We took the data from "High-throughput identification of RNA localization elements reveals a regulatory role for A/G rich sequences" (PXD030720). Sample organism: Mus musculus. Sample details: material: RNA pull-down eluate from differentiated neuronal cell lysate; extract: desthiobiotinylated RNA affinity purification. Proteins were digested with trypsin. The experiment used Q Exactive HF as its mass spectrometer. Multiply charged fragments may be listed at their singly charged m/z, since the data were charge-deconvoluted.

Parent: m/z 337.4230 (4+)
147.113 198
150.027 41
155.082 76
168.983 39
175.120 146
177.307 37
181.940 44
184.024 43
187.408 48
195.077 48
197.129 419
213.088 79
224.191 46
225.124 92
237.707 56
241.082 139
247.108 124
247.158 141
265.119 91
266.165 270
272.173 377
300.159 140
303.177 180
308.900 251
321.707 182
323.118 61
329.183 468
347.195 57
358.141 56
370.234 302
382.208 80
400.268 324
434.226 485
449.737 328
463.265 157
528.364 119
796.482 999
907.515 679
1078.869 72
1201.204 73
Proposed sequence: EEYEGPNKKPR [0.99]
Molecular formula: C58H91N17O20
Source protein: Splicing factor, proline- and glutamine-rich (Sfpq, Q8VIJ6)
Position in protein: 688-698
Protein's organism: Mus musculus
Neutral mass: 1345.663 Da
Order not fixed by the main ion series: E1-Y3
Ions assigned:
ion	m/z
internal GP	155.082
y1	175.120
b2-H2O	241.082
y6^3	247.158
y7^3	266.165
y2	272.173
y5^2	321.707
y6^2	370.234
y3	400.268
y8^2	463.265
y4	528.364
y7	796.482
y8-H2O	907.515